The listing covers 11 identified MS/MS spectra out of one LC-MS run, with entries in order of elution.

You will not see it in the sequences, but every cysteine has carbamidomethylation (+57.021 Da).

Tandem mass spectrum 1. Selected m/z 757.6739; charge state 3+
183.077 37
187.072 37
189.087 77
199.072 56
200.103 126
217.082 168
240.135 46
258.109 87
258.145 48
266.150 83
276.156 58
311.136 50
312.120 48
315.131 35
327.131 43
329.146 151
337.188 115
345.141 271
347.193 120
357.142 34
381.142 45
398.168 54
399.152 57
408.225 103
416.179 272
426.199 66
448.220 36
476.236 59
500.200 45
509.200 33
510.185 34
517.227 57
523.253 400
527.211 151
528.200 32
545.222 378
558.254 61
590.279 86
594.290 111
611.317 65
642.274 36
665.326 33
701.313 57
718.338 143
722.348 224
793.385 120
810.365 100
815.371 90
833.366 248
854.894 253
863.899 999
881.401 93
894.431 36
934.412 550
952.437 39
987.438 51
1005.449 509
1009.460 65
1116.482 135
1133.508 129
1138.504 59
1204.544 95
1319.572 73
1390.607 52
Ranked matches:
* SEQAEPPAAADAQATDQNEAEK [very strong]
Elemental formula: C91H143N27O41
Theoretical neutral mass: 2269.9935 Da
Bonds covered: 18 of 21
Protein: Na(+)/H(+) exchange regulatory cofactor NHE-RF (Slc9a3r1, G3GTH2)
Neutral mass: 2270.000 Da
Peak identities: 863.899 [y17++]; 934.412 [y8]; 1005.449 [y9]; 523.253 [int(PPAAAD)]; 545.222 [b5]; 416.179 [b4]; 345.141 [b3]; 854.894 [y17-H2O++]; 833.366 [y7]; 217.082 [b2]; 527.211 [b5-H2O]; 329.146 [int(EQA)]; 718.338 [y6]; 1116.482 [y10-NH3]; 1133.508 [y10]; 200.103 [int(QA)]; 347.193 [y3]; 337.188 [int(PPAA)]; 408.225 [int(PPAAA)]; 810.365 [b8]; 1204.544 [y11]; 881.401 [b9]; 815.371 [y16++]; 258.109 [int(EQ)]; 590.279 [y5]; 266.150 [int(PPA)]; 189.087 [a2]; 1319.572 [y12]; 426.199 [int(QAEP)]; 558.254 [y10-H2O++]; 1138.504 [b12]; 476.236 [y4]; 276.156 [y2]; 701.313 [y6-NH3]; 517.227 [a5]; 399.152 [b4-NH3]; 199.072 [b2-H2O]; 398.168 [b4-H2O]; 1390.607 [y13]; 987.438 [y9-H2O]; 311.136 [int(EQA-H2O)]; 258.145 [y2-H2O]; 240.135 [int(PAA)]; 327.131 [b3-H2O]; 952.437 [b10]; 187.072 [int(AD)]; 642.274 [b6]; 315.131 [int(DAQ)]; 528.200 [b5-NH3]

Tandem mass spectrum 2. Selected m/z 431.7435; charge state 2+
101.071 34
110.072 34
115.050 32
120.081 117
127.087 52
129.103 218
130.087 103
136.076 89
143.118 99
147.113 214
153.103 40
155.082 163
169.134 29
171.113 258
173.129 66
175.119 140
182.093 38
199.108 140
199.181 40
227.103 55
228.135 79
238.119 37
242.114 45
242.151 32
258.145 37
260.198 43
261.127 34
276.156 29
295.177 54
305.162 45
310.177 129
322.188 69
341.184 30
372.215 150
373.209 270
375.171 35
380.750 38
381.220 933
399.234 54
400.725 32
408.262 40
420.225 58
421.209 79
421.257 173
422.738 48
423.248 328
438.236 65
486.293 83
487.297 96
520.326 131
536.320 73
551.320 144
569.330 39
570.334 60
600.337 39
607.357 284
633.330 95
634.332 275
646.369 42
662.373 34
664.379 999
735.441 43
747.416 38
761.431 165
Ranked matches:
* TPGSVVFR [very strong]
Elemental formula: C39H63N11O11
Theoretical neutral mass: 861.4709 Da
Bonds covered: 7 of 7
Protein: Renin receptor (Atp6ap2, A0A9J7JZI9)
Neutral mass: 861.472 Da
Peak identities: 664.379 [y6]; 381.220 [y7++]; 607.357 [y5]; 171.113 [a2]; 421.257 [y3]; 761.431 [y7]; 155.082 [int(PG)]; 372.215 [y7-H2O++]; 175.119 [y1]; 199.108 [b2]; 520.326 [y4]; 120.081 [imm. F]; 228.135 [a3]; 322.188 [y2]; 295.177 [y5-H2O++]; 127.087 [int(PG-CO)]; 422.738 [p-H2O++]; 305.162 [y2-NH3]; 242.114 [int(PGS)]; 646.369 [y6-H2O]; 238.119 [b3-H2O]; 341.184 [int(PGSV)]
Probably co-isolated: GGIM(ox)LPEK, charge 2, m/z 430.73; its peaks: 115.050 [b2]; 147.113 [y1]; 276.156 [y2]; 373.209 [y3]; 375.171 [b4]; 486.293 [y4]; 633.330 [y5]

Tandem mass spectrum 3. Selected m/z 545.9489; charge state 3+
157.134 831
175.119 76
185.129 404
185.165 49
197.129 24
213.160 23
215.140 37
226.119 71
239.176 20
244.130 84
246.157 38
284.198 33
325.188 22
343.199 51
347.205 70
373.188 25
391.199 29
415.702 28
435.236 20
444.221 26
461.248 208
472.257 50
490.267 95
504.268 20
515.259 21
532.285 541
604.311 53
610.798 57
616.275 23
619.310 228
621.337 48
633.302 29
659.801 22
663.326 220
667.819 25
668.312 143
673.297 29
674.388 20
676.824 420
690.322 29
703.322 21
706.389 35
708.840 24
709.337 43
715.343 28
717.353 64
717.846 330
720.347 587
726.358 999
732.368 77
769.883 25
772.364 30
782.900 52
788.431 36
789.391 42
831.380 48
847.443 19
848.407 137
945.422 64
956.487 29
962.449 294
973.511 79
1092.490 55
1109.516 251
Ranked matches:
* ALVDKFNQGMANTAR [very strong]
Elemental formula: C69H114N22O22S
Theoretical neutral mass: 1634.8199 Da
Bonds covered: 14 of 14
Neutral mass: 1634.825 Da
Peak identities: 726.358 [y13++]; 157.134 [a2]; 720.347 [y7]; 532.285 [y5]; 676.824 [y12++]; 185.129 [b2]; 717.846 [y13-NH3++]; 962.449 [y9]; 1109.516 [y10]; 619.310 [y11++]; 663.326 [y6]; 461.248 [y4]; 668.312 [y12-NH3++]; 848.407 [y8]; 490.267 [int(VDKF)]; 244.130 [int(DK)]; 973.511 [b9]; 175.119 [y1]; 347.205 [y3]; 717.353 [y13-H2O++]; 945.422 [y9-NH3]; 610.798 [y11-NH3++]; 1092.490 [y10-NH3]; 782.900 [y14++]; 343.199 [int(VDK)]; 185.165 [int(LV-CO)]; 831.380 [y8-NH3]; 246.157 [y2]; 788.431 [b7]; 284.198 [b3]; 956.487 [b9-NH3]; 391.199 [int(DKF)]; 415.702 [y8-H2O++]; 444.221 [y4-NH3]; 667.819 [y12-H2O++]; 213.160 [int(LV)]; 515.259 [y5-NH3]; 703.322 [y7-NH3]; 674.388 [b6]

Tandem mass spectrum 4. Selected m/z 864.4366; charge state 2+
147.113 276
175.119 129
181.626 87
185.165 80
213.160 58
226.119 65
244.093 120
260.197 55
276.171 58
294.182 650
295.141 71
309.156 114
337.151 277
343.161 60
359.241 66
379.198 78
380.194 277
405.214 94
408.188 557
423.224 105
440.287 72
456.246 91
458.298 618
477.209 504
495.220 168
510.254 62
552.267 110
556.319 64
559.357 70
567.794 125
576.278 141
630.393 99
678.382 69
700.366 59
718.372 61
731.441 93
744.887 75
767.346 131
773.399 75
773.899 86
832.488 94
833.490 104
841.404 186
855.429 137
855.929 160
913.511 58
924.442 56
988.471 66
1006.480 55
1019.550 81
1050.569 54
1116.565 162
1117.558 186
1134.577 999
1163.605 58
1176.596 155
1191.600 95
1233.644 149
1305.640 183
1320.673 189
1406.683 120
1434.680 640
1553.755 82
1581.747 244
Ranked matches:
* (pyro)-QAGPASVPLRSEEEFK [very strong]
Elemental formula: C76H118N20O26
Theoretical neutral mass: 1726.8526 Da
Bonds covered: 11 of 15
Neutral mass: 1726.859 Da
Peak identities: 1134.577 [y9]; 294.182 [y2]; 1434.680 [b14]; 408.188 [b5]; 477.209 [b6-H2O]; 337.151 [b4]; 380.194 [a5]; 147.113 [y1]; 1581.747 [b15]; 1320.673 [y11]; 1117.558 [y9-NH3]; 1305.640 [b13]; 495.220 [b6]; 1116.565 [y9-H2O]; 855.929 [p-NH3++]; 1176.596 [b12]; 1233.644 [y10]; 576.278 [b7-H2O]; 855.429 [p-H2O++]; 567.794 [y9++]; 1406.683 [a14]; 309.156 [a4]; 552.267 [y4]; 423.224 [y3]; 405.214 [y3-H2O]; 773.899 [y14++ isotope]; 1553.755 [a15]; 773.399 [y14++]; 744.887 [y13++]; 226.119 [int(AGP)]; 276.171 [y2-H2O]; 924.442 [y7]

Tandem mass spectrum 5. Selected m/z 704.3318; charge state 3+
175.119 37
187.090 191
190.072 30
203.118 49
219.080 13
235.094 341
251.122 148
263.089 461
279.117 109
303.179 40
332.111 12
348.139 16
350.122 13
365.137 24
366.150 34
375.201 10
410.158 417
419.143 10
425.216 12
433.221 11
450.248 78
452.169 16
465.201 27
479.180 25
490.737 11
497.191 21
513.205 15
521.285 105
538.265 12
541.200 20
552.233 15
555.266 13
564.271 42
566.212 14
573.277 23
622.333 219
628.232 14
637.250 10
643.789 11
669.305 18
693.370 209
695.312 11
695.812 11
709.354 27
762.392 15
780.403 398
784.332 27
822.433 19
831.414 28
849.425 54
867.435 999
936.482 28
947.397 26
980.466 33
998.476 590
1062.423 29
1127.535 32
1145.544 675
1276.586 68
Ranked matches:
* LTHDIELNLDYDMYNNK [strong]
Elemental formula: C92H139N23O32S
Theoretical neutral mass: 2109.9677 Da
Bonds covered: 9 of 16
Neutral mass: 2109.974 Da
Peak identities: 1062.423 [y8]; 936.482 [b8]; 784.332 [y6]; 709.354 [b6]; 465.201 [y7-H2O++]; 947.397 [y7]; 822.433 [b7]; 669.305 [y5]; 538.265 [y4]; 375.201 [y3]
Probably co-isolated: MMFMSSATAFQR, charge 2, m/z 704.32; its peaks: 175.119 [y1]; 263.089 [b2]; 303.179 [y2]; 410.158 [b3]; 450.248 [y3]; 521.285 [y4]; 541.200 [b4]; 622.333 [y5]; 628.232 [b5]; 693.370 [y6]; 780.403 [y7]; 867.435 [y8]; 998.476 [y9]; 1145.544 [y10]; 1276.586 [y11]

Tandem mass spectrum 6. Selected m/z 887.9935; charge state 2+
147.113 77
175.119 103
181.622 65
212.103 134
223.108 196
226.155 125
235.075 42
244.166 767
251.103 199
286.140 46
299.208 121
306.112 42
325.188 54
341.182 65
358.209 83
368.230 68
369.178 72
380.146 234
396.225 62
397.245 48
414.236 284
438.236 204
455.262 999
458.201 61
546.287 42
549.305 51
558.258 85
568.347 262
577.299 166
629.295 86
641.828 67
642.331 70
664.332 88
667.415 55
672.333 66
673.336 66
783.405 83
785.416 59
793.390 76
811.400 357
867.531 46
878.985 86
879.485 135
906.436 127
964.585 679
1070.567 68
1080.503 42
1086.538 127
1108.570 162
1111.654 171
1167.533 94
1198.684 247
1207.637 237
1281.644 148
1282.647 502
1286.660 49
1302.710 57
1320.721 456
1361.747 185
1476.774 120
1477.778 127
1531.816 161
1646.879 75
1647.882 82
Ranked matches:
* KGIDYSFPSLVLPNPK [very strong]
Elemental formula: C84H131N19O23
Theoretical neutral mass: 1773.9665 Da
Bonds covered: 13 of 15
Protein: MKI67 FHA domain-interacting nucleolar phosphoprotein (Nifk, G3H134)
Neutral mass: 1773.972 Da
Peak identities: 455.262 [y4]; 244.166 [y2]; 964.585 [y9]; 1320.721 [b12]; 811.400 [b7]; 414.236 [b4]; 568.347 [y5]; 1198.684 [y11]; 1207.637 [b11]; 438.236 [y4-NH3]; 251.103 [int(YS)]; 223.108 [int(YS-CO)]; 1361.747 [y12]; 1111.654 [y10]; 577.299 [b5]; 1108.570 [b10]; 1531.816 [b14]; 879.485 [p-NH3++]; 212.103 [int(PN)]; 1477.778 [y13 isotope]; 226.155 [y2-H2O]; 299.208 [b3]; 1476.774 [y13]; 664.332 [b6]; 878.985 [p-H2O++]; 358.209 [y3]; 783.405 [a7]; 1647.882 [y15 isotope]; 147.113 [y1]; 793.390 [b7-H2O]; 1646.879 [y15]; 341.182 [y3-NH3]; 396.225 [b4-H2O]; 1302.710 [b12-H2O]; 667.415 [y6]; 325.188 [int(LPN)]; 549.305 [a5]; 397.245 [int(PSLV)]; 867.531 [y8]; 286.140 [int(GID)]

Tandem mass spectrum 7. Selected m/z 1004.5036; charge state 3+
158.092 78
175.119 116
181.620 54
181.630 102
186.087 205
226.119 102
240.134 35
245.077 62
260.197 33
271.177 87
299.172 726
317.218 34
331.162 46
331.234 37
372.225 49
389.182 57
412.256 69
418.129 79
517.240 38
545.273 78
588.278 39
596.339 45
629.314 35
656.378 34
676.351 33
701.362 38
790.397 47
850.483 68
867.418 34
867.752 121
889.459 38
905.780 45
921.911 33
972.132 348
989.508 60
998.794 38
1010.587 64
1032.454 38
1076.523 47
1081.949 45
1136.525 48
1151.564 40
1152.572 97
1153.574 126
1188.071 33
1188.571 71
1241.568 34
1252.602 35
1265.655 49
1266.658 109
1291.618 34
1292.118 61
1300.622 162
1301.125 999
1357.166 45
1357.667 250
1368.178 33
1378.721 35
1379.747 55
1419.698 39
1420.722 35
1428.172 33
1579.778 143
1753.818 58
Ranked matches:
* NAIIPQYQALFSMDKCELNVTEDALK [strong]
Elemental formula: C132H211N33O43S2
Theoretical neutral mass: 3010.4780 Da
Bonds covered: 9 of 25
Neutral mass: 3010.489 Da
Peak identities: 299.172 [b3]; 186.087 [b2]; 1300.622 [y22++]; 271.177 [a3]; 158.092 [a2]; 1188.571 [y20++ isotope]; 412.256 [b4]; 1292.118 [y22-NH3++]; 389.182 [int(PQY)]; 1357.166 [y23++]; 588.278 [int(PQYQA)]; 889.459 [y8]; 517.240 [int(PQYQ)]; 701.362 [y12-H2O++]; 331.234 [y3]; 1291.618 [y11]; 260.197 [y2]; 1188.071 [y20++]; 676.351 [y6]

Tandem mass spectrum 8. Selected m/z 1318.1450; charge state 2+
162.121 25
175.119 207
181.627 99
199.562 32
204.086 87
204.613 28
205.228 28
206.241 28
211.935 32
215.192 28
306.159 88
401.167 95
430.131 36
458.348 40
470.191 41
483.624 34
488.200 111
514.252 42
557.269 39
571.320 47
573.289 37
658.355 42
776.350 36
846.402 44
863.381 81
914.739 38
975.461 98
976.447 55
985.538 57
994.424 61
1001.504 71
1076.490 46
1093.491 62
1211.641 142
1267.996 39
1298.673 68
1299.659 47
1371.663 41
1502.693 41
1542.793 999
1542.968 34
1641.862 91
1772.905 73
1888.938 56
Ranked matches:
* SPSTDIFDMVPFSPISQQSPTPTR [strong]
Elemental formula: C116H179N29O39S
Theoretical neutral mass: 2634.2636 Da
Bonds covered: 10 of 23
Neutral mass: 2634.275 Da
Peak identities: 1542.793 [y14]; 175.119 [y1]; 1211.641 [y11]; 488.200 [b5]; 401.167 [int(PSTD)]; 1641.862 [y15]; 863.381 [b8]; 1772.905 [y16]; 1001.504 [y9]; 1298.673 [y12]; 1093.491 [b10]; 994.424 [b9]; 571.320 [y5]; 658.355 [y6]; 514.252 [int(PSTDI)]; 470.191 [b5-H2O]

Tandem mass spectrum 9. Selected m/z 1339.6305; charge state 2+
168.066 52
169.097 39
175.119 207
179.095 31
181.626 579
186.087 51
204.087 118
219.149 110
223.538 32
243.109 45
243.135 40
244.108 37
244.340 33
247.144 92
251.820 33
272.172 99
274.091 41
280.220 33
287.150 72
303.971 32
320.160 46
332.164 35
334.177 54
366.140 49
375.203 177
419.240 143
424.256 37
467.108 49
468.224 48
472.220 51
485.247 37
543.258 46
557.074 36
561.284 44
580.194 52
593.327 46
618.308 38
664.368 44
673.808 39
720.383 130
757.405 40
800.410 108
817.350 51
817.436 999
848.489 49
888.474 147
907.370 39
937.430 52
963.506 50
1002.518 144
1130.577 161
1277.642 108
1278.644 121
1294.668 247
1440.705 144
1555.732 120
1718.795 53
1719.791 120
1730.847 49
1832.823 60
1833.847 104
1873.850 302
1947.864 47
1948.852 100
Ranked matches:
* FVQWGLDNYDYFQNAPPGFFPR [very strong]
Elemental formula: C130H168N30O33
Theoretical neutral mass: 2677.2390 Da
Bonds covered: 17 of 21
Protein: MICOS complex subunit (Apoo, A0A9J7K228)
Neutral mass: 2677.246 Da
Peak identities: 817.436 [y7]; 175.119 [y1]; 375.203 [b3]; 1130.577 [y10]; 888.474 [y8]; 1002.518 [y9]; 1440.705 [y12]; 419.240 [y3]; 720.383 [y6]; 1278.644 [y11 isotope]; 1555.732 [y13]; 219.149 [a2]; 800.410 [y7-NH3]; 1277.642 [y11]; 1948.852 [y16 isotope]; 272.172 [y2]; 247.144 [b2]; 1718.795 [y14]; 472.220 [int(WGLD)]; 186.087 [int(NA)]; 1947.864 [y16]; 243.109 [int(QN)]; 561.284 [b4]; 169.097 [int(AP)]; 618.308 [b5]; 244.108 [int(WG)]

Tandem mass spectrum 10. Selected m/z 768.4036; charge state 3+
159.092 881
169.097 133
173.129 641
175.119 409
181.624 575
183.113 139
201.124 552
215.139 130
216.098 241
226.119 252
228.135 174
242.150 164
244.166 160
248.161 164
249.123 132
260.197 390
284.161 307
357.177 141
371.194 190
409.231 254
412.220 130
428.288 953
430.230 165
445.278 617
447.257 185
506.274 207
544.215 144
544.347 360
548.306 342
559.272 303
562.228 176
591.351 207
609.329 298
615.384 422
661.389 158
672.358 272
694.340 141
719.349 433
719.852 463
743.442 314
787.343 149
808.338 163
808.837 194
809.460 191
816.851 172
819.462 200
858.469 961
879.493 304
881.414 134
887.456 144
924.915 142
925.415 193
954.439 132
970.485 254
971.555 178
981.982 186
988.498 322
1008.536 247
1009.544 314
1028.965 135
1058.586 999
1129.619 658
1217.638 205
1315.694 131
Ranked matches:
* STLQELSQTWASLDQAVGQLK [very strong]
Elemental formula: C100H163N27O35
Theoretical neutral mass: 2302.1805 Da
Bonds covered: 14 of 20
Neutral mass: 2302.189 Da
Peak identities: 1058.586 [y10]; 858.469 [y8]; 159.092 [imm. W]; 1129.619 [y11]; 445.278 [y4]; 615.384 [y6]; 260.197 [y2]; 544.347 [y5]; 988.498 [b9]; 743.442 [y7]; 284.161 [b3-H2O]; 559.272 [b5]; 672.358 [b6]; 970.485 [b9-H2O]; 216.098 [int(SQ)]; 371.194 [int(LQE)]; 971.555 [y9]; 228.135 [int(AVG)]; 430.230 [b4]; 242.150 [int(LQ)]; 887.456 [b8]; 357.177 [int(LDQ)]; 1315.694 [y12]; 412.220 [b4-H2O]; 215.139 [int(TL)]
Probably co-isolated: SIASADMDFNQLEAFLTAQTK, charge 3, m/z 767.71; its peaks: 201.124 [b2]; 248.161 [y2]; 447.257 [y4]; 548.306 [y5]; 661.389 [y6]; 879.493 [y8]; 1008.536 [y9]

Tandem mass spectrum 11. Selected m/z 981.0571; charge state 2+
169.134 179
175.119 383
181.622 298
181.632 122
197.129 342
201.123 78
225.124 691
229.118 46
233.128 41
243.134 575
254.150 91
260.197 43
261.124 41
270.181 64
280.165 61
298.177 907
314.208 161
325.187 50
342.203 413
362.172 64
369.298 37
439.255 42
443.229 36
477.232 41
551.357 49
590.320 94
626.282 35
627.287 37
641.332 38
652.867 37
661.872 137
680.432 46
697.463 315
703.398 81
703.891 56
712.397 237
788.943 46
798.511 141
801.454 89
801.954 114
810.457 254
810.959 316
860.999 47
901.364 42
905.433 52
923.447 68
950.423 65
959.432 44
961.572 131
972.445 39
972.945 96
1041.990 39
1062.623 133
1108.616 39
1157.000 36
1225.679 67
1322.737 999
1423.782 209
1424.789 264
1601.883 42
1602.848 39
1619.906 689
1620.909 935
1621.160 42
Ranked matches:
* (ac)-SLVPVTPYTYTPLNLLK [very strong]
Elemental formula: C94H149N19O26
Theoretical neutral mass: 1960.0921 Da
Bonds covered: 11 of 16
Neutral mass: 1960.100 Da
Peak identities: 1322.737 [y11]; 1620.909 [y14 isotope]; 298.177 [int(PVT)]; 225.124 [b2-H2O]; 1619.906 [y14]; 243.134 [b2]; 342.203 [b3]; 197.129 [int(VP)]; 810.959 [y14++ isotope]; 697.463 [y6]; 1424.789 [y12 isotope]; 810.457 [y14++]; 712.397 [y12++]; 1423.782 [y12]; 169.134 [int(VP-CO)]; 314.208 [a3]; 798.511 [y7]; 661.872 [y11++]; 1062.623 [y9]; 961.572 [y8]; 801.954 [y14-H2O++ isotope]; 801.454 [y14-H2O++]; 201.123 [int(VT)]; 1225.679 [y10]; 362.172 [int(TPY)]; 280.165 [int(PVT-H2O)]; 325.187 [int(PLN)]; 551.357 [int(PLNLL)]; 680.432 [y6-NH3]; 260.197 [y2]; 1601.883 [y14-H2O]; 439.255 [b4]; 261.124 [int(PY)]; 233.128 [int(PY-CO)]; 652.867 [y11-H2O++]; 626.282 [int(PYTYT)]

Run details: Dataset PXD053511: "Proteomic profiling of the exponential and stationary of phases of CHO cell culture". The origin of the sample is Cricetulus griseus. Recorded for this sample: strain: CHO-K1GS (non-antibody producing); material: cell pellet; medium: CD FortiCHO with 4 mM L-glutamine; treatment: cycloheximide before harvest; dose: 100 µg/ml for 5 min; time: 96 h (exponential phase). Cleavage enzyme: trypsin. Fragment spectra were generated by HCD and measured on Orbitrap Eclipse.